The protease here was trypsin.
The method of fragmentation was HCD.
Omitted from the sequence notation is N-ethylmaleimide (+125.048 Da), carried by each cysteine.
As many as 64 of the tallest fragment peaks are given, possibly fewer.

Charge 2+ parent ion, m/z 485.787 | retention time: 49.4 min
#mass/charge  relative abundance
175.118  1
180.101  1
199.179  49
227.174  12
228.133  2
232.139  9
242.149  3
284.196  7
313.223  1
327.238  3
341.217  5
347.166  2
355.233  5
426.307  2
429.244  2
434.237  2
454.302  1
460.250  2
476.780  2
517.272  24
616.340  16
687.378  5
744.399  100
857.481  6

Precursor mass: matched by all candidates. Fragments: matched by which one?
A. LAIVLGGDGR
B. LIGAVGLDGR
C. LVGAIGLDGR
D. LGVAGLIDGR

B, that is, LIGAVGLDGR. The b and y ion matches total 5 for A, 14 for B, 9 for C and 7 for D.

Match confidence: 0.99
Ion assignments: 175.12 y1, 199.18 a2, 227.17 b2, 228.13 int(GAV), 232.14 y2, 242.15 int(IGA), 284.20 b3, 327.24 a4, 341.22 int(IGAV), 347.17 y3, 355.23 b4, 426.31 a5, 429.24 y9(2+), 454.30 b5, 460.25 y4, 476.78 precursor-H2O(2+), 517.27 y5, 616.34 y6, 687.38 y7, 744.40 y8, 857.48 y9